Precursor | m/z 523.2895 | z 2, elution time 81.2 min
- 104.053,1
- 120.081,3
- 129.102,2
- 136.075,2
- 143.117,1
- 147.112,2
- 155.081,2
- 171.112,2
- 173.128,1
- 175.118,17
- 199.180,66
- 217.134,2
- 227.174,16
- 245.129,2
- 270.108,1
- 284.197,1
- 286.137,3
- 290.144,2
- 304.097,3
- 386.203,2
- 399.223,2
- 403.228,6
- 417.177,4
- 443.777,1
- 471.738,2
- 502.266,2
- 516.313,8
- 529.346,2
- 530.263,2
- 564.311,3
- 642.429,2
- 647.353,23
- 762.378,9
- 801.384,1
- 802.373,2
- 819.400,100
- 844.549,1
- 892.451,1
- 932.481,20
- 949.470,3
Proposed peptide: LLGDMLLDR (confidence 99%)
Chemical formula: C45H80N12O14S; Intensity explained: 91%; Protein: Mo25-like protein (Mp_7g00510, A0AAF6BUS1); Stretches of unproven order: none
Interpreted peaks:
- 104.053,1 <immonium M>
- 120.081,3 <?>
- 129.102,2 <?>
- 136.075,2 <?>
- 143.117,1 <internal LG-CO>
- 147.112,2 <?>
- 155.081,2 <?>
- 171.112,2 <internal LG>
- 173.128,1 <?>
- 175.118,17 <y1>
- 199.180,66 <a2>
- 217.134,2 <internal ML-CO>
- 227.174,16 <b2>
- 245.129,2 <internal ML>
- 270.108,1 <?>
- 284.197,1 <b3>
- 286.137,3 <internal LGD>
- 290.144,2 <y2>
- 304.097,3 <internal GDM>
- 386.203,2 <y3-NH3>
- 399.223,2 <b4>
- 403.228,6 <y3>
- 417.177,4 <internal LGDM>
- 443.777,1 <?>
- 471.738,2 <?>
- 502.266,2 <a5>
- 516.313,8 <y4>
- 529.346,2 <?>
- 530.263,2 <b5>
- 564.311,3 <?>
- 642.429,2 <?>
- 647.353,23 <y5>
- 762.378,9 <y6>
- 801.384,1 <y7-H2O>
- 802.373,2 <y7-NH3>
- 819.400,100 <y7>
- 844.549,1 <?>
- 892.451,1 <?>
- 932.481,20 <y8>
- 949.470,3 <?>

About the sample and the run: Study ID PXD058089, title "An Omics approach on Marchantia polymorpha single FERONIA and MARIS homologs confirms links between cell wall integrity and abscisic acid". The biological source of the sample is Marchantia polymorpha. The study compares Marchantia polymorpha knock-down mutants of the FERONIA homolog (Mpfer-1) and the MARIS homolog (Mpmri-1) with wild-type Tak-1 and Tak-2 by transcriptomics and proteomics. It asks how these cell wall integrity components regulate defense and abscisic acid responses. Digest: trypsin. Instrument: Q Exactive Plus; fragmentation: HCD.